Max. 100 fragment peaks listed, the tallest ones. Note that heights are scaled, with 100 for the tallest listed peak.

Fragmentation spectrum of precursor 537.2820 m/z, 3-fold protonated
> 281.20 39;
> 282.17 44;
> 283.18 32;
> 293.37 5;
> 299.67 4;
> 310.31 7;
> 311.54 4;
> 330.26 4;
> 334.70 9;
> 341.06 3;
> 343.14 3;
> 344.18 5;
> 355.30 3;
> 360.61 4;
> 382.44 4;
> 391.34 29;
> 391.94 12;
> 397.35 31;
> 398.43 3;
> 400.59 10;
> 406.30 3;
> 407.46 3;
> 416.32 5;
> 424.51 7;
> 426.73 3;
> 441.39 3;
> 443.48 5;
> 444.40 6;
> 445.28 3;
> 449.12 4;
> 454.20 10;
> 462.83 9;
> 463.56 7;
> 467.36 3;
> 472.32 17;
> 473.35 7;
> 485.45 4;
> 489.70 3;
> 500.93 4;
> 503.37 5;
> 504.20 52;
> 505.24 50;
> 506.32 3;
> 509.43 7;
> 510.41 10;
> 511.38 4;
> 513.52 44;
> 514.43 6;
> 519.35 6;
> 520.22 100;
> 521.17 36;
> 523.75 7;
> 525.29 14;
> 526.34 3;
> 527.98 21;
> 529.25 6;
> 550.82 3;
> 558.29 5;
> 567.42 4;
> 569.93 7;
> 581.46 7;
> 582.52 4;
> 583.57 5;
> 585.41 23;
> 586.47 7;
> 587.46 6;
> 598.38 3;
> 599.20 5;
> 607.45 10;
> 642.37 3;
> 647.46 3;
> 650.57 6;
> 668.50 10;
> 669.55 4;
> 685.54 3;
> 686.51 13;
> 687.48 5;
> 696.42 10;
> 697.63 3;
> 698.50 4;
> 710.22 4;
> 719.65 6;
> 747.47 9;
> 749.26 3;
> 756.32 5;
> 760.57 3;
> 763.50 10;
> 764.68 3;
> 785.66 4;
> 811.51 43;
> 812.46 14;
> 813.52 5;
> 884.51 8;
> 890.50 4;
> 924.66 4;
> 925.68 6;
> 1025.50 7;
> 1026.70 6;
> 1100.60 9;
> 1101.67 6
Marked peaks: 310.31 y2; 397.35 y3; 510.41 y4; 581.46 y5; 696.42 y6; 811.51 y7; 406.30 y7++; 924.66 y8; 462.83 y8++; 513.52 y9++; 569.93 y10++; 472.32 b5; 585.41 b6; 686.51 b7; 400.59 b8++; 1100.60 b11; 607.45 b12++; 355.30 b4-H2O; 567.42 b6-H2O; 668.50 b7-H2O; 334.70 b7-H2O++; 391.34 b8-H2O++; 398.43 y3 13C; 473.35 b5 13C; 511.38 y4 13C; 586.47 b6 13C; 669.55 b7-H2O 13C; 687.48 b7 13C; 812.46 y7 13C; 1101.67 b11 13C
Ranking: {"VGDTVITLDDALSYK": 0.99}
Modifications: none | Chemical formula: C71H116N16O26 | Monoisotopic mass: 1608.8247 Da | Observed mass: 1608.824 Da | Order not shown by the fragments: V1-V5, Y14-K15

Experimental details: The study covers Bathymodiolus thermophilus and Bathymodiolus azoricus. Experimental condition: material: gill tissue. The protein sample was treated with trypsin for digestion. Fragment tolerance: 0.5 m/z.